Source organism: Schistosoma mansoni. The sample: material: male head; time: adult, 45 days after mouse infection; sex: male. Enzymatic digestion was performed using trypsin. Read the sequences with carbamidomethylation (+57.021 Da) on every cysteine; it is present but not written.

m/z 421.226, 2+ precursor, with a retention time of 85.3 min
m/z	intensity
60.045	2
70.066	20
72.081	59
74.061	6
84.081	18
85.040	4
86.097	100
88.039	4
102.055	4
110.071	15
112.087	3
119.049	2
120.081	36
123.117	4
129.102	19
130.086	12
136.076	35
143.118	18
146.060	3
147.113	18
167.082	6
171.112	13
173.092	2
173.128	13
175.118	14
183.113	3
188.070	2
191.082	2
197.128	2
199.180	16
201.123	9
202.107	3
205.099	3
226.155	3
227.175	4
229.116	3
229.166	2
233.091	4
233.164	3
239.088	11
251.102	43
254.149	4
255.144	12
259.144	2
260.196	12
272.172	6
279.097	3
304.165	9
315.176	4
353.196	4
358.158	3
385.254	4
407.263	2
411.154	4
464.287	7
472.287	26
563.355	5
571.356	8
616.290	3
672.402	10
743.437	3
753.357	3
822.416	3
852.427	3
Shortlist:
* DYVGFLK (high, 95%)
Mods: none; Molecular formula: C41H60N8O11; Calculated monoisotopic mass: 840.4382 Da; Bond coverage: 5 of 6; Precursor neutral mass: 840.437 Da; Order taken from the database: D1-Y2
Matched peaks:
  86.10 imm. L/I
  72.08 imm. V
  251.10 a2
  120.08 imm. F
  136.08 imm. Y
  129.10 y1-H2O
  84.08 imm. K-NH3
  147.11 y1
  130.09 y1-NH3
  260.20 y2
  304.17 int(VGF)
  464.29 y4
  563.36 y5
  88.04 a1
  205.10 int(GF)
  279.10 b2
  407.26 y3
Probably co-isolated: VATVSLPR (2+), giving b2 171.11, y1 175.12, y2 272.17, y3 385.25, y4 472.29, y5 571.36, y6 672.40, y7 743.44